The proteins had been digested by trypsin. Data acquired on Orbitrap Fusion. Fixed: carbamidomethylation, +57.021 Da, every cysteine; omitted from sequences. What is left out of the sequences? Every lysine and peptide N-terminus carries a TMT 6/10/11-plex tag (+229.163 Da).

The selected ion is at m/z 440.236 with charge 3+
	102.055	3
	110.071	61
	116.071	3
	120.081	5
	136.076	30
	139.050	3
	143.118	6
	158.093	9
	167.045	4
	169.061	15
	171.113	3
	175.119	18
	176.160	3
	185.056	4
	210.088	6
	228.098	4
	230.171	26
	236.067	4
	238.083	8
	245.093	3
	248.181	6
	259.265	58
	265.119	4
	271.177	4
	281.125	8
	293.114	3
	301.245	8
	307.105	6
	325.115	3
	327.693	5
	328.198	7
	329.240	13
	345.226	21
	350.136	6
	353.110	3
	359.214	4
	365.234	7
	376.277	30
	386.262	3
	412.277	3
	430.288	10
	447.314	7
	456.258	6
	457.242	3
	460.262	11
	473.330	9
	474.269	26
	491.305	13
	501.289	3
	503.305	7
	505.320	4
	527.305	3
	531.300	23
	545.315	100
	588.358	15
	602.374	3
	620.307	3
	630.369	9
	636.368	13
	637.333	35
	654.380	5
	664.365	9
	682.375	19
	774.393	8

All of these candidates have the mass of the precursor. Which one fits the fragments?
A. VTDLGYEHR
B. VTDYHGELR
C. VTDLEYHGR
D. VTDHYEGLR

Which one? D, VTDHYEGLR. Ion matches (b and y): 5 for A, 6 for B, 5 for C and 9 for D.

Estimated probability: 0.99
Assignments: 545.32 is b3, 110.07 is H immonium, 637.33 is y5, 136.08 is Y immonium, 474.27 is y4, 230.17 is whole tag, 345.23 is y3, 682.38 is b4, 175.12 is y1, 329.24 is b1, 430.29 is b2, 664.37 is b4-H2O, 158.09 is y1-NH3, 774.39 is y6, 301.25 is a1, 328.20 is y3-NH3, 350.14 is internal YEG, 143.12 is internal GL-CO, 456.26 is y4-H2O, 654.38 is a4, 265.12 is internal YE-CO, 271.18 is y2-NH3, 527.31 is b3-H2O, 293.11 is internal YE, 412.28 is b2-H2O, 102.06 is E immonium, 171.11 is internal GL, 457.24 is y4-NH3, 620.31 is y5-NH3